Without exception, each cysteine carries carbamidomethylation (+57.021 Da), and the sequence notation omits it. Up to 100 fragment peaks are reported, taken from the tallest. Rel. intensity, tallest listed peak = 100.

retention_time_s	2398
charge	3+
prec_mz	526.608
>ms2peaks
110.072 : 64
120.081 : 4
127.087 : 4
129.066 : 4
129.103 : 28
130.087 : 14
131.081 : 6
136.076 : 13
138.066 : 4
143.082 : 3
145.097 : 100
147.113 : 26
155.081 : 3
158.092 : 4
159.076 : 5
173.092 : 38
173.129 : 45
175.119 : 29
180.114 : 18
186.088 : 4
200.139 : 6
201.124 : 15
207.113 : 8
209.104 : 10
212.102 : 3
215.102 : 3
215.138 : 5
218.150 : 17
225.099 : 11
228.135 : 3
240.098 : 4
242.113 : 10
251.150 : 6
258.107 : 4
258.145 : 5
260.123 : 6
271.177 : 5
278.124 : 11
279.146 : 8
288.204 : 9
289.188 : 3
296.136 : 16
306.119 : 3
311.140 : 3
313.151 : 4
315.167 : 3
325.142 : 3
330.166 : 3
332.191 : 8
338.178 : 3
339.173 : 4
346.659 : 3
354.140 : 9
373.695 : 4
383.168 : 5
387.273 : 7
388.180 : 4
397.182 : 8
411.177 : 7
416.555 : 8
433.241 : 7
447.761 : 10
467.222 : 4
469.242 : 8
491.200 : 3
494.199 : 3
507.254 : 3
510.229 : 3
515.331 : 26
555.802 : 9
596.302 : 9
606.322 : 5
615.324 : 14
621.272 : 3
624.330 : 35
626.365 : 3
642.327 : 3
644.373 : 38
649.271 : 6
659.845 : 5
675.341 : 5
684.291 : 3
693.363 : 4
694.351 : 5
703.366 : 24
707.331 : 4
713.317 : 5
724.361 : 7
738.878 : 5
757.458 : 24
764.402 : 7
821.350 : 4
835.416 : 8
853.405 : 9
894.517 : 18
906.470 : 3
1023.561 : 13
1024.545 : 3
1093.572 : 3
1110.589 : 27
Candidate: TASAHSEHLEQVIR
Match probability: 0.99
Alternatives: -
Theoretical neutral mass: 1576.7958 Da; Backbone bonds with an ion: 13 of 13; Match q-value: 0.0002; From protein: MICOS complex subunit MIC60-1 (immt-1, Q22505); Protein positions: 416-429; Measured neutral mass: 1576.802 Da
Assignments: y1 at 175.119, y2 at 288.204, y3 at 387.273, y4 at 515.331, y5 at 644.373, y6 at 757.458, y7 at 894.517, y7++ at 447.761, y8 at 1023.561, y9 at 1110.589, y9++ at 555.802, y10++ at 624.330, y11++ at 659.845, y12++ at 703.366, y12+++ at 469.242, y13++ at 738.878, b2 at 173.092, b3 at 260.123, b7 at 684.291, b8 at 821.350, b8++ at 411.177, y1-NH3 at 158.092, y2-NH3 at 271.177, y5-H2O at 626.365, y9-NH3 at 1093.572, y10-H2O++ at 615.324, y12-H2O++ at 694.351, b2-H2O at 155.081, b3-H2O at 242.113, b4-H2O at 313.151, a2 at 145.097, int AS-CO at 131.081, int AS at 159.076, int QV-CO at 200.139, int AH at 209.104, int HS at 225.099, int QV at 228.135, int EQ-H2O at 240.098, int HL at 251.150, int EQ at 258.107, int SAH-H2O at 278.124, int SAH at 296.136, int HSE at 354.140, int SAHS at 383.168, int SEHL at 467.222, int HSEH at 491.200, immonium H at 110.072

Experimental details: The study's record names Caenorhabditis elegans and Homo sapiens. Protease: trypsin. Instrument: Q Exactive HF, HCD.